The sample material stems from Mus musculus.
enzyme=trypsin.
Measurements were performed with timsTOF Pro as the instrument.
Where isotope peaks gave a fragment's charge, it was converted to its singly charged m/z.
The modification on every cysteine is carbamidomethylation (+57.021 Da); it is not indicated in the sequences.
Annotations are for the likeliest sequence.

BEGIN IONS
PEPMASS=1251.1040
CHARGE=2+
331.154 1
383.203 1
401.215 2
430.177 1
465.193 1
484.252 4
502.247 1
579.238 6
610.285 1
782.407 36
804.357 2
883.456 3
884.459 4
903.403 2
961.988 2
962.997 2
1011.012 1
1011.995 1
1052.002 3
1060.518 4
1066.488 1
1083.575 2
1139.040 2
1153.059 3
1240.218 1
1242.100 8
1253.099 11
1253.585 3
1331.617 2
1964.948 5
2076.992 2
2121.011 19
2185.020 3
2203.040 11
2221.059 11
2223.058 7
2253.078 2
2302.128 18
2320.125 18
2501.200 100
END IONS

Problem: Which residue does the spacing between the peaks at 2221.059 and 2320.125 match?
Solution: Delta = 99.066; match: valine (V) (residue mass 99.068).

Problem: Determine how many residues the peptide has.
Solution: Residues: 22.

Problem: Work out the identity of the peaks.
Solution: y7 (782.407), y8 +T (883.456), y10 +SL (1083.575), y17 2+ (961.988), y20 +DTN (2253.078), b4 (465.193), b5 +N (579.238), b7 +PQ (804.357), b9 +VY (1066.488), b11 +HQ (1331.617), b19 2+ (1060.518), b20 +T (2221.059), b21 +V (2320.125), y19-NH3 (2121.011), b19-NH3 2+ (1052.002), b20-H2O (2203.040), b21-H2O (2302.128), precursor-H2O 2+ (1242.100), precursor (2501.200), internal PFGV (401.215)

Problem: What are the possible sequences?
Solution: FTDTNPQVYHQSSLTPFGVTVY (confident, 99%)

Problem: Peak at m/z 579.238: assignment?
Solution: m/z 579.238 corresponds to b5, i.e. the first 5 residues (FTDTN), charge 1+.